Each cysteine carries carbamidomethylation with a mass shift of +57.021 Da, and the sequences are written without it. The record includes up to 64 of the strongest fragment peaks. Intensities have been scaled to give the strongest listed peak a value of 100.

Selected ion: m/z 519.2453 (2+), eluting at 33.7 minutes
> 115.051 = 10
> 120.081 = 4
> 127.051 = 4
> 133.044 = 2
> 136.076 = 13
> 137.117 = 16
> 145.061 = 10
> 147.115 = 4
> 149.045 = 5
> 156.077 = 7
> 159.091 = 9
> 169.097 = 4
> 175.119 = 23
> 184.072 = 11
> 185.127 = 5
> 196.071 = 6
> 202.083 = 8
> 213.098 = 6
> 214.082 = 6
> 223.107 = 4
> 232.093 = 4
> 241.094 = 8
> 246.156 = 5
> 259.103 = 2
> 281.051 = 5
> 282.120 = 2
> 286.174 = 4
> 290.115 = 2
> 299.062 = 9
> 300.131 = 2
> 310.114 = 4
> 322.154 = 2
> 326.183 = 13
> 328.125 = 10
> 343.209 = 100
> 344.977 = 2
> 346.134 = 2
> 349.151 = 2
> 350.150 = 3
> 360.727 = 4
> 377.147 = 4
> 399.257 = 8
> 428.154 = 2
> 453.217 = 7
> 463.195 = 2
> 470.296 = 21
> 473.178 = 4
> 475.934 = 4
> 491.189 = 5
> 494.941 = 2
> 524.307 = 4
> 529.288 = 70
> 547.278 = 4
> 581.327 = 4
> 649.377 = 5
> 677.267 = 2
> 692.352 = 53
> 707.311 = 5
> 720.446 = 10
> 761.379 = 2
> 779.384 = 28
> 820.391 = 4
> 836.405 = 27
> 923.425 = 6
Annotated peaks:
mz,ion
175.119,y1
246.156,y2
343.209,y3
529.288,y4
692.352,y5
779.384,y6
836.405,y7
115.051,b2
202.083,b3
259.103,b4
346.134,b5
326.183,y3-17
761.379,y6-18
453.217,y8-18^2
184.072,b3-18
241.094,b4-18
328.125,b5-18
491.189,b6-18
677.267,b7-18
127.051,GS-18 internal
145.061,GS internal
169.097,PA internal
214.082,SGS-18 internal
232.093,SGS internal
322.154,YW-28 internal
350.150,YW internal
136.076,imm Y
159.091,imm W
Possible identities:
1) GGSGSYWPAR: almost certain
Modifications: none; Formula: C46H64N14O14; Calculated monoisotopic mass: 1036.4726 Da; Precursor mass error: +3.3 ppm; Matched intensity: 71%; Protein: Structure-specific endonuclease subunit MUS81 (MUS81, Q96NY9); Protein positions: 125-134; Precursor neutral mass: 1036.476 Da

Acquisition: Taxonomy: Homo sapiens. Sample conditions: extract: diGly (K-epsilon-GG) ubiquitin remnant enrichment; method: triplex SILAC (light/medium/heavy), basic reversed-phase fractionation, Q Exactive; silac mix: light DMSO, medium lenalidomide 1 uM, heavy lenalidomide 10 uM; fraction: 5. Precursors were fragmented using HCD.